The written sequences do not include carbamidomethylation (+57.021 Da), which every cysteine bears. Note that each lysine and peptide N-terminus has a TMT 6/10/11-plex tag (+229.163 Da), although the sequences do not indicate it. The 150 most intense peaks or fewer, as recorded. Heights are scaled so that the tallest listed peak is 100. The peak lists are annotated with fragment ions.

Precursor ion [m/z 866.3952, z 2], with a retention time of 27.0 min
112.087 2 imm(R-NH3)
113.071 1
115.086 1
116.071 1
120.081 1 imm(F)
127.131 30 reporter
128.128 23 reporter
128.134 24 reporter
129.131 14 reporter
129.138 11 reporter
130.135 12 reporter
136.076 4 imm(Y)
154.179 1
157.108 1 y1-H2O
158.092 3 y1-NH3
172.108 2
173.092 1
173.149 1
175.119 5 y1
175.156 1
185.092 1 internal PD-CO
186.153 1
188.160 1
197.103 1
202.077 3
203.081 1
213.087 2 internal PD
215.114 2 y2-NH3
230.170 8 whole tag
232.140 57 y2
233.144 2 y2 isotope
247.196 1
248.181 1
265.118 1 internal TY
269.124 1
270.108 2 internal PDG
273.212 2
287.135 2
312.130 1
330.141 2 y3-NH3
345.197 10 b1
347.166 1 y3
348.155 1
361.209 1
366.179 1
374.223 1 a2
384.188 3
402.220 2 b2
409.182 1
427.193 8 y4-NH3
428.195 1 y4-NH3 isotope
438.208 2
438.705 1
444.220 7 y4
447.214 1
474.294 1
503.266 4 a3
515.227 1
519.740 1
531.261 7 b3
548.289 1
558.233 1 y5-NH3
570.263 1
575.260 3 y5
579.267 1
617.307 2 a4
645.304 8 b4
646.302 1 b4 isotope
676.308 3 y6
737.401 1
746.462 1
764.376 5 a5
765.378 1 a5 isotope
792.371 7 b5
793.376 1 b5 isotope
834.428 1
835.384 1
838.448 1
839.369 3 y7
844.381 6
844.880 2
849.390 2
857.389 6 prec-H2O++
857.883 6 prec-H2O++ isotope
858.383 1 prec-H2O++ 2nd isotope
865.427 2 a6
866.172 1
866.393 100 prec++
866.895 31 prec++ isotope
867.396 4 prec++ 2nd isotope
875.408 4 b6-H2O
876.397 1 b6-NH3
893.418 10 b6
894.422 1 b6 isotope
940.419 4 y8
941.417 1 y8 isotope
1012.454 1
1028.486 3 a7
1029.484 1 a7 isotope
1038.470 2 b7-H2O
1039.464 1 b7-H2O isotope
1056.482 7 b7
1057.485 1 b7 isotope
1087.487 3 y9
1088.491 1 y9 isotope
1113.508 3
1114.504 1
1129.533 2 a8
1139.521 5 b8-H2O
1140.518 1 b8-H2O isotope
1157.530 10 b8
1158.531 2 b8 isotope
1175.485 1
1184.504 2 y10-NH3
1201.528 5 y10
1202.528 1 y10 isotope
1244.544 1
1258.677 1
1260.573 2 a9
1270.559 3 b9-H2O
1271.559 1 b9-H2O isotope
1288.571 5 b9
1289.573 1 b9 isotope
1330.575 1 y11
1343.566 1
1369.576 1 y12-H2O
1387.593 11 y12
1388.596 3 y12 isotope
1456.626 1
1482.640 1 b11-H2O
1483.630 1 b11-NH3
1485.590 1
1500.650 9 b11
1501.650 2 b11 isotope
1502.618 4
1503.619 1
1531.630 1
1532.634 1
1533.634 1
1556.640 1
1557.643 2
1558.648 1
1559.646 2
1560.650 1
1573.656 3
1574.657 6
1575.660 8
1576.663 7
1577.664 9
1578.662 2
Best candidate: DGENFTYTMPDGR
Estimated probability: 99%
Modified residues: only the fixed ones
Calculated monoisotopic mass: 1730.7773 Da
Error: -0.8 ppm
Matched intensity: 83%
Cleavages seen: 12 of 12
Protein: Activator of HSP90 ATPase (EU348_05360, A0A411DJV3)
Observed mass: 1730.776 Da
Residues the ladder does not order: none

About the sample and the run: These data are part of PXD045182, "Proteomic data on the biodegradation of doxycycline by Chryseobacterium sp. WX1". The sample under study is from Chryseobacterium sp. P567. Sample conditions: strain: WX1; material: cells; time: 24 h; medium: doxycycline degradation medium. The digestion used trypsin. MS2 spectra: HCD, acquired on Orbitrap Exploris 480.